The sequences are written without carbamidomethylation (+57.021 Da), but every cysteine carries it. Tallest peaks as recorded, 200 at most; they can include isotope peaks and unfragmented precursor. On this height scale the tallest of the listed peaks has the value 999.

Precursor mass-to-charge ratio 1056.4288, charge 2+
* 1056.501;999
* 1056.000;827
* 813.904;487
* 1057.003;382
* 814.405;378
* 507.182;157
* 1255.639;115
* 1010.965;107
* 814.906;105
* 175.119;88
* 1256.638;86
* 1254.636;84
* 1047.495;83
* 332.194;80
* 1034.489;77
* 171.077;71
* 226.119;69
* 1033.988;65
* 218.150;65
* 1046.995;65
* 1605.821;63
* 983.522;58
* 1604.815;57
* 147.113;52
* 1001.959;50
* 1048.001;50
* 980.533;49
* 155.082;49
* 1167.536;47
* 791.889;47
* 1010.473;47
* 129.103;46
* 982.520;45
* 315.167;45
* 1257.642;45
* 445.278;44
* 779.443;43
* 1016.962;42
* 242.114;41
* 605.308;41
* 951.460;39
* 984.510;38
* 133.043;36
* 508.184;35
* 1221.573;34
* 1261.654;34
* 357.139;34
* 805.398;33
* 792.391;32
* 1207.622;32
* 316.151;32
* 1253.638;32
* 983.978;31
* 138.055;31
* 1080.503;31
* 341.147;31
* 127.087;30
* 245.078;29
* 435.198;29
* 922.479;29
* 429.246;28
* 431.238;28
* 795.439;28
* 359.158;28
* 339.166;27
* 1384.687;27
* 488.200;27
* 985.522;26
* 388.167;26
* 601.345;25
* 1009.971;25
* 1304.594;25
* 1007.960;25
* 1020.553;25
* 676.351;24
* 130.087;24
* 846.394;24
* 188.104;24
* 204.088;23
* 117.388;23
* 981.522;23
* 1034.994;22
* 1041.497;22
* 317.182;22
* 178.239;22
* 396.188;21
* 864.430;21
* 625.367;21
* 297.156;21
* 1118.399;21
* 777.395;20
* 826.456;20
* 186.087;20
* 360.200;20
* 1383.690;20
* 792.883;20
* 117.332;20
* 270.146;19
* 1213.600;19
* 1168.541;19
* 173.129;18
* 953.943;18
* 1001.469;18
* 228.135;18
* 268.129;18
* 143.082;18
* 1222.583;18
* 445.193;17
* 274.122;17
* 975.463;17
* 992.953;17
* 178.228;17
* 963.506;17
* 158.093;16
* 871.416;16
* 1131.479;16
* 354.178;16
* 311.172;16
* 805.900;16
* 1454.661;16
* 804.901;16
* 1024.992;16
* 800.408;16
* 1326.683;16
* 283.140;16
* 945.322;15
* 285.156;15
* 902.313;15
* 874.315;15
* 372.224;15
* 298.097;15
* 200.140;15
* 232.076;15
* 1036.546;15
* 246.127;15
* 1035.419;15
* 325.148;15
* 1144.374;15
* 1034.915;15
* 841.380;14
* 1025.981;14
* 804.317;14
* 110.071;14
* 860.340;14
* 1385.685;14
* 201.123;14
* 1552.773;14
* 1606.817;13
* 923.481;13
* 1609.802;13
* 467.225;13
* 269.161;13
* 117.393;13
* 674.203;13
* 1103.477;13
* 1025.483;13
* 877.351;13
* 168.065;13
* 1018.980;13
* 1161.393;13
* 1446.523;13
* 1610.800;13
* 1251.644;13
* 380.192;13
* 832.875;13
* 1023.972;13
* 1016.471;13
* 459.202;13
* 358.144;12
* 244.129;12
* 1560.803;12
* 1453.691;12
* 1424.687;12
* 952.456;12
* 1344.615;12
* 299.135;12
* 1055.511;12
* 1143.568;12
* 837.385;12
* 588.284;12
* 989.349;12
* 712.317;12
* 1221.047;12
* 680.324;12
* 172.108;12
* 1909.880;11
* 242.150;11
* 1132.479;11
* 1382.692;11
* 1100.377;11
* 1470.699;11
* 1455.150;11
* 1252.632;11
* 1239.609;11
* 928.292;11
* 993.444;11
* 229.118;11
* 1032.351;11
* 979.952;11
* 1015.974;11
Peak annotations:
- y1, 147.113
- y2, 218.150
- y3, 332.194
- y4, 445.278
- y5, 605.308
- y6, 676.351
- y7, 777.395
- y8, 864.430
- y9, 951.460
- y10, 1080.503
- y11, 1167.536
- y12, 1304.594
- y15++, 877.351
- b2, 244.129
- b3, 359.158
- b4, 488.200
- b7, 945.322
- b8, 1032.351
- b9, 1161.393
- y1-H2O, 129.103
- y1-NH3, 130.087
- y2-H2O, 200.140
- y2-NH3, 201.123
- y3-NH3, 315.167
- y5-NH3, 588.284
- y9-H2O++, 467.225
- y14-NH3++, 804.317
- b2-H2O, 226.119
- b3-H2O, 341.147
- immonium H, 110.071
- immonium C(cam), 133.043
- y9 13C, 952.456
- y11 13C, 1168.541
Possible sequences:
1. (+43.01)-SLDECCHSESSTACLNAK | 90%
Mods: carbamylation on the N-terminus; Mass error: +3.6 ppm; Explained intensity: 12%; Cleavages seen: 15 of 17; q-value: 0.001; Protein: Vitamin D-binding protein (GC, Q3MHN5); Residues: 370-387; Neutral mass: 2110.843 Da

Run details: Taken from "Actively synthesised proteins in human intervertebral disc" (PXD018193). The sample was taken from Homo sapiens. Sample conditions: material: annulus fibrosus; clinical group: adolescent idiopathic scoliosis (young, non-degenerated); treatment: ex vivo explant culture with heavy arginine and lysine in hypoxia (1% oxygen); time: 7 days; medium: arginine- and lysine-free alpha-MEM with 10% dialysed FBS, Arg6 and Lys4. Proteins were proteolysed with trypsin. The peptide ions were fragmented by HCD; the mass spectrometer was Orbitrap Fusion Lumos.